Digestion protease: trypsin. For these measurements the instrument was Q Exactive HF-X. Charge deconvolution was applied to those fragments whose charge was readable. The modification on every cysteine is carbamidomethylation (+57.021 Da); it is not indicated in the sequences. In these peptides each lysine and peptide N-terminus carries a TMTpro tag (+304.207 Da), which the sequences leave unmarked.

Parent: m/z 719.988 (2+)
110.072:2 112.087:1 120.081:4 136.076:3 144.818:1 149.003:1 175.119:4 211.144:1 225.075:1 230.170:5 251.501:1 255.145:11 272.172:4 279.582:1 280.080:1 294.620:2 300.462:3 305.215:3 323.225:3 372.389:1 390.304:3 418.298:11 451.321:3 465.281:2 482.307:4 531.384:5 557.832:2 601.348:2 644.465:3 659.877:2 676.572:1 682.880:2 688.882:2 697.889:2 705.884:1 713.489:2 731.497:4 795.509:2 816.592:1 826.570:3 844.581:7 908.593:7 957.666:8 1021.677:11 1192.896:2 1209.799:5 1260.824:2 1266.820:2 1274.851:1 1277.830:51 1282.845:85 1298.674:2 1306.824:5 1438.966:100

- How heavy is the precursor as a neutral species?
  1437.961 Da, where the mass equals 2 times (m/z − 1.00728).

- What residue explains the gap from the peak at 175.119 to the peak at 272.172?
  They sit 97.053 apart, and that matches proline (P) (residue mass 97.053).

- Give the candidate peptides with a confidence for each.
  LLLSLLPLPR
Certainty: 99%

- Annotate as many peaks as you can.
  175.119: y1; 272.172: y2; 482.307: y4; 795.509: y7; 908.593: y8; 1021.677: y9; 418.298: b1; 531.384: b2; 644.465: b3; 731.497: b4; 844.581: b5; 957.666: b6; 255.145: y2-NH3; 465.281: y4-NH3; 713.489: b4-H2O; 826.570: b5-H2O; 390.304: a1; 816.592: a5; 1438.966: precursor; 112.087: immonium R-NH3; 305.215: intact tag

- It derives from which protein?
  Phospholipase (PLD2, A0A9F5N089), residues 101 to 110.

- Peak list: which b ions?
  b1, b2, b3, b4, b5 and b6.

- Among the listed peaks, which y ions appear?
  y1, y2, y4, y7, y8 and y9.

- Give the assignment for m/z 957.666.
  The ion observed at m/z 957.666 is b6. It represents the first 6 residues (LLLSLL), charge 1+.